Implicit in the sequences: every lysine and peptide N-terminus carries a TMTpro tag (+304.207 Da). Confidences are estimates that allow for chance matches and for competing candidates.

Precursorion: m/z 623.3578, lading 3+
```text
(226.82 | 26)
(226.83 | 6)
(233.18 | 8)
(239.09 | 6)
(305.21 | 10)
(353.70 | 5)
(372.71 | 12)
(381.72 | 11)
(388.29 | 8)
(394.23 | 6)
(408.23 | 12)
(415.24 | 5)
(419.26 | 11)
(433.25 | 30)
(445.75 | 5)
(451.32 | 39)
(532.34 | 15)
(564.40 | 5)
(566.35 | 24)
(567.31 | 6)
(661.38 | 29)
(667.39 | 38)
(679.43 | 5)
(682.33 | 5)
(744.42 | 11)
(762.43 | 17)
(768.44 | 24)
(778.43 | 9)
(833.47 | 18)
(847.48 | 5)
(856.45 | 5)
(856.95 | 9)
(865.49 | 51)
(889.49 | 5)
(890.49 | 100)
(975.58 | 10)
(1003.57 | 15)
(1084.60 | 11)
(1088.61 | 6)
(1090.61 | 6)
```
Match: NLETAGIPTTDK (almost certain)
Calculated monoisotopic mass: 1867.0548 Da
Precursor mass error: -1.7 ppm
Explained intensity: 71%
Bond coverage: 11 of 11
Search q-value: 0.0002
Protein: OmpA-like domain-containing protein (Bd2244, Q6MKY2)
Residues: 153-164
Species: Bdellovibrio bacteriovorus
Order not fixed by the main ion series: none
Fragment matches:
451.32	y1
566.35	y2
667.39	y3
768.44	y4
865.49	y5
433.25	y5²⁺
419.26	b1
532.34	b2
661.38	b3
762.43	b4
833.47	b5
890.49	b6
1003.57	b7
847.48	y5-H2O
744.42	b4-H2O
975.58	a7
305.21	whole tag

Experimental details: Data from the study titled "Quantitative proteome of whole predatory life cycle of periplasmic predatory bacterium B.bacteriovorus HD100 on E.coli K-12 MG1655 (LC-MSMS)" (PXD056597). The material is from Bdellovibrio bacteriovorus HD100. Conditions of this sample: strain: HD100 and K-12 MG1655; material: cell pellet; genotype: wild type; medium: Ca/HEPES buffer. Proteins were cut into peptides with trypsin. Mass spectrometer used: Orbitrap Fusion Lumos.